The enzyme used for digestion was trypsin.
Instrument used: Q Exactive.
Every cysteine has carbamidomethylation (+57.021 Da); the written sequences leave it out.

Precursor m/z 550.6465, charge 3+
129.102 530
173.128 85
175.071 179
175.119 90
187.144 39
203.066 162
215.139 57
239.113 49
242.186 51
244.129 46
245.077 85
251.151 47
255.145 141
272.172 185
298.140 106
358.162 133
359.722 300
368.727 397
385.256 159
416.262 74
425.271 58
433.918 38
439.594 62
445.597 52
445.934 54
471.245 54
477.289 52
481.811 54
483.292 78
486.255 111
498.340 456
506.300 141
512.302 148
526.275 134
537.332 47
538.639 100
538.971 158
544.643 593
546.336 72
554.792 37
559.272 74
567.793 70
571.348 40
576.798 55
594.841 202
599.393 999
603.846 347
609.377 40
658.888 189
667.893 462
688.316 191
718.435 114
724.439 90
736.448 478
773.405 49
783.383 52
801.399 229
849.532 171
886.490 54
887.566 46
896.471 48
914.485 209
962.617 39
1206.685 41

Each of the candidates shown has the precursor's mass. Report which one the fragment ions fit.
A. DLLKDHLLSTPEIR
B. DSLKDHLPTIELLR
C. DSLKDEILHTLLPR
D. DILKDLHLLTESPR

C, namely DSLKDEILHTLLPR.

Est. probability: 99%
Peak identities: a2 at 175.071, y1 at 175.119, internal-TL-CO at 187.144, b2 at 203.066, internal-TL at 215.139, internal-HT at 239.113, internal-LK at 242.186, internal-KD at 244.129, internal-DE at 245.077, internal-LH at 251.151, y2-NH3 at 255.145, y2 at 272.172, b3-H2O at 298.140, internal-DEI at 358.162, y6-H2O^2 at 359.722, y6^2 at 368.727, y3 at 385.256, y7-H2O^2 at 416.262, y7^2 at 425.271, y11^3 at 445.597, y11^3 13C at 445.934, internal-DEIL at 471.245, y8^2 at 481.811, y12^3 at 483.292, internal-LKDE at 486.255, y4 at 498.340, y13^3 at 512.302, b9^2 at 526.275, y9-H2O^2 at 537.332, parent-H2O^3 at 544.643, y9^2 at 546.336, b5 at 559.272, b10-H2O^2 at 567.793, b10^2 at 576.798, y10-H2O^2 at 594.841, y5 at 599.393, y10^2 at 603.846, y11-H2O^2 at 658.888, y11^2 at 667.893, b6 at 688.316, y6-H2O at 718.435, y12^2 at 724.439, y6 at 736.448, a7 at 773.405, b7-H2O at 783.383, b7 at 801.399, y7 at 849.532, a8 at 886.490, b8-H2O at 896.471, b8 at 914.485, y8 at 962.617, y10 at 1206.685